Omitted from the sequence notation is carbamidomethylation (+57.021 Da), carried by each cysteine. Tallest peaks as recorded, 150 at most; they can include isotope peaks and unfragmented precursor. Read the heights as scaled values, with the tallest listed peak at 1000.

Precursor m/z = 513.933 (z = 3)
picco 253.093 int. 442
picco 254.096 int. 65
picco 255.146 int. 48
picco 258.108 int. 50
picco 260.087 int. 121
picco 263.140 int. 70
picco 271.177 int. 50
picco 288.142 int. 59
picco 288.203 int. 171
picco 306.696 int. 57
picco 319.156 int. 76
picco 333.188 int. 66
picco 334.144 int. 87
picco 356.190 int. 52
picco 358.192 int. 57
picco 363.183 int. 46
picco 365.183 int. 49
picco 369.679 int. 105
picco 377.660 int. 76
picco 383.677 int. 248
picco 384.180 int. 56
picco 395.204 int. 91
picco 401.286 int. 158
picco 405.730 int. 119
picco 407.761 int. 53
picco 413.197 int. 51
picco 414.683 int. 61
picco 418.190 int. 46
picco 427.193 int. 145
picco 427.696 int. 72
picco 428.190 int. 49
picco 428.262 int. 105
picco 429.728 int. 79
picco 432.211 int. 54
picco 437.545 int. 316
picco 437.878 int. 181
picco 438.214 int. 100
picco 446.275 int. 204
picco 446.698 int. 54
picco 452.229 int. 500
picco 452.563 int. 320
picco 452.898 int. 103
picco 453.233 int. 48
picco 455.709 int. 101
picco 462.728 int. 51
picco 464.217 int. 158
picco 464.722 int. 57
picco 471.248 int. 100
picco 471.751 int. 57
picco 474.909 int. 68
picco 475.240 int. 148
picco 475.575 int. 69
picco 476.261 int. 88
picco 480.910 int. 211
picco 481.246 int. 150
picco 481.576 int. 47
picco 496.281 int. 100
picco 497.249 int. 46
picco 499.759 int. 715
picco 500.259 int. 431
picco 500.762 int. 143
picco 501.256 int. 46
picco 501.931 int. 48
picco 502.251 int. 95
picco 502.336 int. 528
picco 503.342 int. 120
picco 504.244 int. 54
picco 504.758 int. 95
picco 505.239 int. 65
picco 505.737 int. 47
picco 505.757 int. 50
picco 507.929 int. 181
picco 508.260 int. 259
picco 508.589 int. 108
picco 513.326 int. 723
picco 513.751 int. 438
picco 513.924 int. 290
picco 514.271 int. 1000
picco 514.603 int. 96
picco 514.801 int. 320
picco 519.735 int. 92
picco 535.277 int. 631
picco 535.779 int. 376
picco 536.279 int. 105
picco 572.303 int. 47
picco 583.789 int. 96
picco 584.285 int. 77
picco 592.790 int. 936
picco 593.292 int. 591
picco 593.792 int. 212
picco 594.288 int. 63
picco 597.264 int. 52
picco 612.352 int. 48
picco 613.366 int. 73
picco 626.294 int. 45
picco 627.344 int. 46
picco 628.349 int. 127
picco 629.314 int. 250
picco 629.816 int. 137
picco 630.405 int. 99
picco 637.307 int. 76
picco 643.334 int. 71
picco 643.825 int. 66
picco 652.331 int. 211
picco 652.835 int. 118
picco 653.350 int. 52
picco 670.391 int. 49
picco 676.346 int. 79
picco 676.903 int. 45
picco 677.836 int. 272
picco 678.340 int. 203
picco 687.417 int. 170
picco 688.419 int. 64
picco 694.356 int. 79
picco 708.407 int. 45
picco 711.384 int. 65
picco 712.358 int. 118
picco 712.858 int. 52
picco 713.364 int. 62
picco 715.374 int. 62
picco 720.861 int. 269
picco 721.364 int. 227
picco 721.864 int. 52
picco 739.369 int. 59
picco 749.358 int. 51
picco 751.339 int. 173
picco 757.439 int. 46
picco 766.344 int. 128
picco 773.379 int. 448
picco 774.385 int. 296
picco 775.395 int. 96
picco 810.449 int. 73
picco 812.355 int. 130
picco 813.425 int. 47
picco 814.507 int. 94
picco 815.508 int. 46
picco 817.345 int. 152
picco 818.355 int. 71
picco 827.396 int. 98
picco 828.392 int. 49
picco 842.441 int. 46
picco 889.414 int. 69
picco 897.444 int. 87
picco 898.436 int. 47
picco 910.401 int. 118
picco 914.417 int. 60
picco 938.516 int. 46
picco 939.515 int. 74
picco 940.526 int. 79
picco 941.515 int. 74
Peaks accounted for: 288.203 -> y(2) +IR, 401.286 -> y(3) +I, 502.336 -> y(4) +T, 630.405 -> y(5) +Q, 687.417 -> y(6) +G, 652.331 -> y(11)(2+), 720.861 -> y(12)(2+) +H, 480.910 -> y(12)(3+), 508.260 -> b(4), 637.307 -> b(5) +E, 319.156 -> b(5)(2+), 766.344 -> b(6) +E, 383.677 -> b(6)(2+), 427.193 -> b(7)(2+) +S, 910.401 -> b(8) +G, 455.709 -> b(8)(2+), 519.735 -> b(9)(2+) +Q, 271.177 -> y(2)-17, 613.366 -> y(5)-17, 306.696 -> y(5)-18(2+), 670.391 -> y(6)-17, 643.334 -> y(11)-18(2+), 643.825 -> y(11)-17(2+), 712.358 -> y(12)-17(2+), 418.190 -> b(7)-18(2+), 446.698 -> b(8)-18(2+), 507.929 -> parent-18(3+), 384.180 -> b(6)(2+) M+1, 427.696 -> b(7)(2+) M+1, 481.246 -> y(12)(3+) M+1, 481.576 -> y(12)(3+) M+2, 503.342 -> y(4) M+1, 652.835 -> y(11)(2+) M+1, 688.419 -> y(6) M+1, 712.858 -> y(12)-17(2+) M+1, 713.364 -> y(12)-17(2+) M+2, 721.364 -> y(12)(2+) M+1, 721.864 -> y(12)(2+) M+2
Sequence: VHRDEESGQTIIR 0.99
Explained intensity: 22%; Bonds covered: 10 of 12; From protein: Elongation factor G 1 (fusA1, Q1D9P5); Precursor neutral mass: 1538.777 Da; Order not fixed by the main ion series: R3-D4, I12-R13

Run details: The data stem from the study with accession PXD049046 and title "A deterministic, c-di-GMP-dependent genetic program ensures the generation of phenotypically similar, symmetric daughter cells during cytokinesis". The specimen is from Myxococcus xanthus. The sample: material: cells; treatment: biotin 100 µM and cephalexin 35 µg/ml; time: 4 h; medium: 1% CTT liquid medium; extract: streptavidin enrichment of biotinylated proteins, on-bead tryptic digest. The peptides result from digestion with trypsin. The fragmentation method was HCD, and the measurements were made on Orbitrap Exploris 480.